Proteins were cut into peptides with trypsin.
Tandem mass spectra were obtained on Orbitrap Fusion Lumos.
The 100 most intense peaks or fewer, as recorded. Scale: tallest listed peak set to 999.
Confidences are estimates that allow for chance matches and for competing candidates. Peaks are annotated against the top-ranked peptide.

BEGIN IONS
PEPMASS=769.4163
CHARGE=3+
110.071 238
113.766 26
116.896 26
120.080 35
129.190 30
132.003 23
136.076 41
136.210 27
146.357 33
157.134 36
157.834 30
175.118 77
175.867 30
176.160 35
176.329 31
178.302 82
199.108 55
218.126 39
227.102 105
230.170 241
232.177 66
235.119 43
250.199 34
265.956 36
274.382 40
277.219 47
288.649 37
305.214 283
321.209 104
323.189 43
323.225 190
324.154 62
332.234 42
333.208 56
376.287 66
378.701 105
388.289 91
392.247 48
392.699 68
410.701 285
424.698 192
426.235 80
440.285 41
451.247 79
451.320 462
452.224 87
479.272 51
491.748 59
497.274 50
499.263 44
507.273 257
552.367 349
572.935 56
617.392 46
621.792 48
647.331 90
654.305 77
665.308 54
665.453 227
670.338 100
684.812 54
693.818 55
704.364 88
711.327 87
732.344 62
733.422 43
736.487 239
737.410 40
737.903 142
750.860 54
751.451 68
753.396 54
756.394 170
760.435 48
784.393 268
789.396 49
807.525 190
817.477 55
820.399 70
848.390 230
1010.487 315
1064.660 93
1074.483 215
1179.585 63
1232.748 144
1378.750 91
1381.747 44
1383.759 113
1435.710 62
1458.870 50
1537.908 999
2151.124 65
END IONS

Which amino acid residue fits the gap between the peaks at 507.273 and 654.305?
The separation is 147.032, consistent with methionine (M) with oxidation at residue mass 147.035.

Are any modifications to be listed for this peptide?
Yes, the peptide bears a TMTpro tag on the N-terminus, deamidation on N2, oxidation on M3 and a TMTpro tag on K17.

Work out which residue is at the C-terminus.
K = lysine.

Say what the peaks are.
y1 +K[TMTpro] = 451.320; y2 +T = 552.367; y3 +L = 665.453; y4 +A = 736.487; y5 +A = 807.525; y8 +SGL = 1064.660; y10 +PA = 1232.748; b1 +[TMTpro]-S = 392.247; b2 +N[Deamidated] = 507.273; b3 +M[Oxidation] = 654.305; b4 +G = 711.327; b5 +H = 848.390; b5 2+ = 424.698; b7 +PE = 1074.483; b9 2+ +PA = 621.792; b10 2+ +S = 665.308; b11 2+ +G = 693.818; b4-CH4SO = 647.331; b5-CH4SO = 784.393; b7-CH4SO = 1010.487; b11-H2O 2+ = 684.812; b12-CH4SO = 1435.710; a5 = 820.399; internal-PEP = 324.154; internal-PASGL = 426.235; internal-PASGLA = 497.274; imm(H) = 110.071; cleaved tag = 305.214

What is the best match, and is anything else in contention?
[TMTpro]-SN[Deamidated]M[Oxidation]GHPEPASGLAALTK[TMTpro]
Reliability: near certain, 99%

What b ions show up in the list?
b1, b2, b3, b4, b5, b7, b9, b10 and b11.